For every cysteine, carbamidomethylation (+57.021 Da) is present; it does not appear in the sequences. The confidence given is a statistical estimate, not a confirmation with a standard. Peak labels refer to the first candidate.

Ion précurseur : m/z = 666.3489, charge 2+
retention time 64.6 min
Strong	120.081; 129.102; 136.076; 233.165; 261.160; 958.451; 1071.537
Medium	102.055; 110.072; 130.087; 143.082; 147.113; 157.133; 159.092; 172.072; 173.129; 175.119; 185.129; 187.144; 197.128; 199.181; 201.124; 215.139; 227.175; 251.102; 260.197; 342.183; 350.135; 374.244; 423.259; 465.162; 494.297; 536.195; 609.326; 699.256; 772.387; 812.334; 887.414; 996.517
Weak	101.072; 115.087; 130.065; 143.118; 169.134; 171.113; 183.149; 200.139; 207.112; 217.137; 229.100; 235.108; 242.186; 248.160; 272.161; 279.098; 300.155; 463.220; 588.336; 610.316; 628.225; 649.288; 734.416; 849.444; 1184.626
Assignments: y1 147.11 | y2 260.20 | y3 423.26 | y4 494.30 | y5 609.33 | y6 772.39 | y7 887.41 | y8 958.45 | y9 1071.54 | y10 1184.63 | b2 261.16 | b3 374.24 | y1-H2O 129.10 | y1-NH3 130.09 | y2-H2O 242.19 | a2 233.17 | int LA-CO 157.13 | int LA 185.13 | int LL-CO 199.18 | int AY-CO 207.11 | int LL 227.18 | int AY 235.11 | int DY-CO 251.10 | int DY 279.10 | int LAD 300.16 | int ADY 350.14 | int LADY 463.22 | int ADYD 465.16 | imm F 120.08 | imm Y 136.08
Top hit: FLLADYDAYIK
Estimated confidence: confident, 99%
Precursor error: +1.8 ppm; Intensity explained: 75%; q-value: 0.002; Measured neutral mass: 1330.683 Da; Specificity: one end was not made by the enzyme

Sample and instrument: The sample was obtained from Psylliodes chrysocephalus. Experimental condition: material: whole body, adult females (pool of 4). Protease for the digest: trypsin. Fragmentation by HCD; spectra measured on Q Exactive.